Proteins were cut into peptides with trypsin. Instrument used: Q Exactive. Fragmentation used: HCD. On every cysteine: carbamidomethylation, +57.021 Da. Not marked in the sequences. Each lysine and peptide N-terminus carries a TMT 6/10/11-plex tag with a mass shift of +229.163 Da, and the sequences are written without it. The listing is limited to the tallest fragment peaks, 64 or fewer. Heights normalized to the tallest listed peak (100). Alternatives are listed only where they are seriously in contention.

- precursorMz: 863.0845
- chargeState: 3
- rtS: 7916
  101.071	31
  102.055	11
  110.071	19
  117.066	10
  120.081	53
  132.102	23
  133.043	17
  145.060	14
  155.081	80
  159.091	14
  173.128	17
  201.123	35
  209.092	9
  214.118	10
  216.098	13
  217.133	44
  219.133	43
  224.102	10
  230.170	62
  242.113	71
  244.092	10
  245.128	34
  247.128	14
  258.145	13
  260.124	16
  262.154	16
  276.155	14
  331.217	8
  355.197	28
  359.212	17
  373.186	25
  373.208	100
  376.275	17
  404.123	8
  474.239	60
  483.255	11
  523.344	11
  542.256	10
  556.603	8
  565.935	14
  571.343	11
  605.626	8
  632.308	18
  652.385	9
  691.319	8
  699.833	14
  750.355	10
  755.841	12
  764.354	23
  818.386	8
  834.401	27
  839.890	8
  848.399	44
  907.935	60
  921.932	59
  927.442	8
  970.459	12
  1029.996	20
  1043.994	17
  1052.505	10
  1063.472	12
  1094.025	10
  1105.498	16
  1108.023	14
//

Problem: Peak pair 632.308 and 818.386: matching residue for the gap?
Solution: Observed difference: 186.078. Matching residue: tryptophan (W). Residue mass: 186.079.

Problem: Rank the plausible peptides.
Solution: EDGTWGTEHREPAFPFQPGSI, 0.99

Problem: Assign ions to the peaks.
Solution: 373.208 y4, 155.081 internal-PG, 242.113 internal-PGS, 230.170 tag ion, 474.239 b2, 921.932 b14^2, 120.081 Imm-F, 217.133 internal-FP-CO, 848.399 b13^2, 219.133 y2, 201.123 y2-H2O, 245.128 internal-FP, 101.071 Imm-Q, 355.197 y4-H2O, 373.186 internal-PFQ, 132.102 y1, 764.354 b11^2, 110.071 Imm-H, 632.308 b4, 359.212 b1, 1043.994 b16^2, 1105.498 b8, 699.833 b10^2, 1108.023 b17^2, 159.091 Imm-W, 276.155 y3, 145.060 internal-GS, 258.145 y3-H2O, 755.841 b11-NH3^2, 970.459 b15^2, 483.255 y5-H2O, 102.055 Imm-E, 117.066 internal-GS-CO, 224.102 internal-PGS-H2O, 818.386 b5, 691.319 b10-NH3^2, 331.217 a1, 839.890 b13-NH3^2

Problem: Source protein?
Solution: Galectin-1 (Lgals1, P16045), residues 65 to 85.

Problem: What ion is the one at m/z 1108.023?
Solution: m/z 1108.023: b17^2, the first 17 residues (EDGTWGTEHREPAFPFQ), charge 2+.

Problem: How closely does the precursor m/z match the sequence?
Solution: The calculated m/z equals 863.0853; accordingly, the error equals -1.0 ppm.